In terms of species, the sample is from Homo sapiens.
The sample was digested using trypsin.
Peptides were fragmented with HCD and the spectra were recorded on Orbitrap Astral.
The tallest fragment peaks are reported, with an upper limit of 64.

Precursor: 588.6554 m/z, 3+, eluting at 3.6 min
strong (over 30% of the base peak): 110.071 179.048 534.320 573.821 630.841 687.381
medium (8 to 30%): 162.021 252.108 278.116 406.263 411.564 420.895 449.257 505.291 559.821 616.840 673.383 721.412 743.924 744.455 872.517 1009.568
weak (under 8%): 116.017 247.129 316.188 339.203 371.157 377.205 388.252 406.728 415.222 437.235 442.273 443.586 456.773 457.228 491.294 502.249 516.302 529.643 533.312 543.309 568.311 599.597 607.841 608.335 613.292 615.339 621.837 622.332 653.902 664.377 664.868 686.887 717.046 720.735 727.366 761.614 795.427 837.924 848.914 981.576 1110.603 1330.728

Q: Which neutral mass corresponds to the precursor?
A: 1762.944 Da [(m/z − 1.00728) × 3].

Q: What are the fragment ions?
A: 179.05: y1; 278.12: y2; 406.26: b1; 534.32: b2; 744.46: b4; 872.52: b5; 1009.57: b6; 505.29: b6²⁺; 573.82: b7²⁺; 630.84: b8²⁺; 687.38: b9²⁺; 743.92: b10²⁺; 502.25: y8-NH3²⁺; 516.30: b2-H2O; 621.84: b8-H2O²⁺; 622.33: b8-NH3²⁺; 981.58: a6; 252.11: HN internal; 339.20: QPL internal; 727.37: PLQHHN internal; 110.07: immonium H

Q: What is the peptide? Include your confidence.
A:
1) [TMTpro]-TQPLQHHNLLVC[Carbamidomethyl]	very high